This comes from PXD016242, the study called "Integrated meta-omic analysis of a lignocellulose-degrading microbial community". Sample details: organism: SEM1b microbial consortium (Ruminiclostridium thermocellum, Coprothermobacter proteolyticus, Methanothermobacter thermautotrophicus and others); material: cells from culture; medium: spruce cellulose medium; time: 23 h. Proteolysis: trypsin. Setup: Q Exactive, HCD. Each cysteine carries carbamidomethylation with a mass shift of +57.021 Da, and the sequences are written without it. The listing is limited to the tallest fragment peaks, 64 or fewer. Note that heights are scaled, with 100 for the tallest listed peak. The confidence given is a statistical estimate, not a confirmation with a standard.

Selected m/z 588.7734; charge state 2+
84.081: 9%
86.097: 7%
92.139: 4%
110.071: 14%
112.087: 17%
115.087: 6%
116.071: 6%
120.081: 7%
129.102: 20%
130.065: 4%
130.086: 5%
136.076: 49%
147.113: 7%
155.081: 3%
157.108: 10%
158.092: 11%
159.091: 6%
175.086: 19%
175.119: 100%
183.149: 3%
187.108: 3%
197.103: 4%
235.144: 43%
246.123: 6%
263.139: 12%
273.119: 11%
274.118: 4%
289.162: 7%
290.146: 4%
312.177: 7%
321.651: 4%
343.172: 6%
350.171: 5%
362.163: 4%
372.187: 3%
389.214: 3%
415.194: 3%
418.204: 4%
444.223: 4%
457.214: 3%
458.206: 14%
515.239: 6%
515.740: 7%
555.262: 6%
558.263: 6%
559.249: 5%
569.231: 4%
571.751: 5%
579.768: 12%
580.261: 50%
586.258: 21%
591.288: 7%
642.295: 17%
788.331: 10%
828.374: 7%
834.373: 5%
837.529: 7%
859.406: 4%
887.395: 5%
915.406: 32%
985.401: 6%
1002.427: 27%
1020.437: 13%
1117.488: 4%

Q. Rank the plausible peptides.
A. RGENEW(+15.99)VDR
How sure: probable, 90%

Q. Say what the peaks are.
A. {"175.119": "y1", "290.146": "y2", "389.214": "y3", "591.288": "y4", "834.373": "y6", "1020.437": "y8", "343.172": "b3", "457.214": "b4", "586.258": "b5", "788.331": "b6", "887.395": "b7", "1002.427": "b8", "157.108": "y1-H2O", "158.092": "y1-NH3", "273.119": "y2-NH3", "372.187": "y3-NH3", "197.103": "b2-NH3", "569.231": "b5-NH3", "985.401": "b8-NH3", "558.263": "a5", "859.406": "a7", "579.768": "parent-H2O(2+)", "580.261": "parent-NH3(2+)", "112.087": "immonium R-NH3", "159.091": "immonium W"}